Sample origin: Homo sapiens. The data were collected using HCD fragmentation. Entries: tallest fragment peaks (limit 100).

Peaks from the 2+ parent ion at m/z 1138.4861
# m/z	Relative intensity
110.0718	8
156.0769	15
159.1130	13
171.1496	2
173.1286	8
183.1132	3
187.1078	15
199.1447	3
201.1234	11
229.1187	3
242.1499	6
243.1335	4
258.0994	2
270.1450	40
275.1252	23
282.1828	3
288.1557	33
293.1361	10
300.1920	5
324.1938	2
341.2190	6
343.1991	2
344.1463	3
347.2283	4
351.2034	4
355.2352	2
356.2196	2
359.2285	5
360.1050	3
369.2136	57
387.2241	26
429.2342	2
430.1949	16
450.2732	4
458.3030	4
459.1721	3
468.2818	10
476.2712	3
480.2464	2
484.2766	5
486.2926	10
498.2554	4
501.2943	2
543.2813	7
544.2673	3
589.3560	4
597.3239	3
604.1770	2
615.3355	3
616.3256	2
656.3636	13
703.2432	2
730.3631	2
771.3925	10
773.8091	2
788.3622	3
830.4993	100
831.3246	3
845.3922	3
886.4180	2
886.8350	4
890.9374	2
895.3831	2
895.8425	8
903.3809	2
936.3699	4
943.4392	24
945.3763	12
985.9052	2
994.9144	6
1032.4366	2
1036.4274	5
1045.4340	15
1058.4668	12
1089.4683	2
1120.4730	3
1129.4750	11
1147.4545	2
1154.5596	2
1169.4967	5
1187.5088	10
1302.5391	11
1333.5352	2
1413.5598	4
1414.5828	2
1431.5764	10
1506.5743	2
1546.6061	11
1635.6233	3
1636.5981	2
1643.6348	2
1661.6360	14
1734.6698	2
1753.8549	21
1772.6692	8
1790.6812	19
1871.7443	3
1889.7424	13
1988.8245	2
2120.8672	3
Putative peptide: SVTVVEDDEDEDGDDLLHHH
Match confidence: confident, 99%
Modifications: none | Calculated monoisotopic mass: 2274.9513 Da | Backbone bonds with an ion: 18 of 19 | Source protein: Prelamin-A/C (LMNA, P02545) | Organism: Homo sapiens
Annotation: 156.0769 (y1), 293.1361 (y2), 430.1949 (y3), 543.2813 (y4), 656.3636 (y5), 771.3925 (y6), 886.4180 (y7), 943.4392 (y8), 1058.4668 (y9), 1187.5088 (y10), 1302.5391 (y11), 1431.5764 (y12), 1546.6061 (y13), 773.8091 (y13 2+), 1661.6360 (y14), 831.3246 (y14 2+), 1790.6812 (y15), 895.8425 (y15 2+), 1889.7424 (y16), 945.3763 (y16 2+), 1988.8245 (y17), 994.9144 (y17 2+), 1045.4340 (y18 2+), 187.1078 (b2), 288.1557 (b3), 387.2241 (b4), 486.2926 (b5), 615.3355 (b6), 730.3631 (b7), 845.3922 (b8), 1089.4683 (b10), 1333.5352 (b12), 275.1252 (y2-H2O), 1169.4967 (y10-H2O), 1413.5598 (y12-H2O), 1643.6348 (y14-H2O), 1772.6692 (y15-H2O), 886.8350 (y15-H2O 2+), 1871.7443 (y16-H2O), 936.3699 (y16-H2O 2+), 985.9052 (y17-H2O 2+), 1036.4274 (y18-H2O 2+), 270.1450 (b3-H2O), 369.2136 (b4-H2O), 468.2818 (b5-H2O), 597.3239 (b6-H2O), 159.1130 (a2), 359.2285 (a4), 1129.4750 (p-H2O 2+), 171.1496 (int VV-CO), 173.1286 (int VT-CO), 183.1132 (int VT-H2O), 199.1447 (int VV), 201.1234 (int VT), 229.1187 (int VE), 282.1828 (int VTV-H2O), 300.1920 (int VTV), 344.1463 (int VED), 360.1050 (int EDD), 429.2342 (int TVVE), 459.1721 (int VEDD), 501.2943 (int LLHH), 110.0718 (imm. H)